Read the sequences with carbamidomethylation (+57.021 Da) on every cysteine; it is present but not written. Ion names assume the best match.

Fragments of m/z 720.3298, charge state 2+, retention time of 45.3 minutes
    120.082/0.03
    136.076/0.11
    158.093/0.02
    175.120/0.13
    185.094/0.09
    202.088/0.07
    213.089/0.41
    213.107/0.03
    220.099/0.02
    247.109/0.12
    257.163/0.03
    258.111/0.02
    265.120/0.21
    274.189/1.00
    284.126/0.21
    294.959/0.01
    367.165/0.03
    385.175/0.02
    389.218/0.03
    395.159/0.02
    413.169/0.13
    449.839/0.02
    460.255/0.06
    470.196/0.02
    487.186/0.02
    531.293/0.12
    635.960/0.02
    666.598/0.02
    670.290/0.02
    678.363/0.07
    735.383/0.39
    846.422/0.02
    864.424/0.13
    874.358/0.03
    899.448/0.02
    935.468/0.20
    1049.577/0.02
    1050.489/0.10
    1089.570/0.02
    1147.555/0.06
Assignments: y1 +R = 175.12, y2 +V = 274.19, y3 +D = 389.22, y4 +A = 460.26, y5 +A = 531.29, y6 +F = 678.36, y7 +G = 735.38, y8 +Q(deam) = 864.42, y9 +A = 935.47, y10 +D = 1050.49, y11 +P = 1147.56, y1-NH3 = 158.09, y2-NH3 = 257.16, y8-H2O = 846.42, b4-H2O = 487.19, a2 = 265.12, internal PD-CO = 185.09, internal PD = 213.09, internal AQ(deam)G = 258.11, internal PDA = 284.13, internal PDAQ(deam) = 413.17, imm. F = 120.08, imm. Y = 136.08
Top candidate: EYPDAQ(deam)GFAADVR
Conf.: 99%
Mods: deamidation on Q6
Molecular formula: C63H90N16O23
Calculated monoisotopic mass: 1438.6365 Da
Mass error: +6.0 ppm
Bond coverage: 11 of 12
Protein: Bromodomain-containing protein 3 (BRD3, Q15059)
Taxon: Homo sapiens
Measured neutral mass: 1438.645 Da

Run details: Sample origin: Homo sapiens. Protein digestion was performed with trypsin. The experiment used HCD for fragmentation.